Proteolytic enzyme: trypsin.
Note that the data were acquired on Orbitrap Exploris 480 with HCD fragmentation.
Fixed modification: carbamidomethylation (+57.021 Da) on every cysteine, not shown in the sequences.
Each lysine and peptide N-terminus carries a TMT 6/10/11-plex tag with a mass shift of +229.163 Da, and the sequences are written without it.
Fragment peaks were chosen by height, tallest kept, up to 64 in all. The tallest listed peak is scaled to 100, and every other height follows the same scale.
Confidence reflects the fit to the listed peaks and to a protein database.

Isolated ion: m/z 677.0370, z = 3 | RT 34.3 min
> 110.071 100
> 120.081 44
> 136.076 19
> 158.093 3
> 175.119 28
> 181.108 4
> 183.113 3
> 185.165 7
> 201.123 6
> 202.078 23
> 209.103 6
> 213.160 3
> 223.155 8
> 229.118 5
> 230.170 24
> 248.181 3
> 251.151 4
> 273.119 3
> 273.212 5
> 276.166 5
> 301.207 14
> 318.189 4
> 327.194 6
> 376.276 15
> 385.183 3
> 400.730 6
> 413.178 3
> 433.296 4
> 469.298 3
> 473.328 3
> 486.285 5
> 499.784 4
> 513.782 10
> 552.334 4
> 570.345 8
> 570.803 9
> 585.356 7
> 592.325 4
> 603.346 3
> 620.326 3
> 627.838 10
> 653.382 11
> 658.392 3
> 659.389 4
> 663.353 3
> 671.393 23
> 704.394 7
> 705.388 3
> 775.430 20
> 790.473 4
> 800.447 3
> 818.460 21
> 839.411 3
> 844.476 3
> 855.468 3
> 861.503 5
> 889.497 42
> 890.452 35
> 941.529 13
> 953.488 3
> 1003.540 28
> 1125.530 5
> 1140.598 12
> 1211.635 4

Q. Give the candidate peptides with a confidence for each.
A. APATTFAHLDATTVLDR
ID confidence: confident

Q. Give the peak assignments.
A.
110.071,immonium H
120.081,immonium F
889.497,b7
890.452,y8
1003.540,y9
175.119,y1
230.170,whole tag
671.393,b5
818.460,b6
775.430,y7
301.207,b1
1140.598,y10
653.382,b5-H2O
627.838,b10(2+)
513.782,b8(2+)
570.803,y10(2+)
223.155,internal HL-CO
570.345,b4
185.165,internal VL-CO
704.394,y6
209.103,internal AH
201.123,internal TV
861.503,a7
229.118,internal LD
273.212,a1
251.151,internal HL
552.334,b4-H2O
181.108,internal AH-CO
1211.635,y11
469.298,b3
213.160,internal VL
603.346,y5
158.093,y1-NH3
273.119,y2-NH3
800.447,b6-H2O
183.113,internal TV-H2O
663.353,b11(2+)

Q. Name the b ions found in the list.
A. b1, b3, b4, b5, b6, b7, b8, b10 and b11.

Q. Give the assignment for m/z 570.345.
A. The ion b4 gives the peak at m/z 570.345; it corresponds to the first 4 residues (APAT), charge 1+.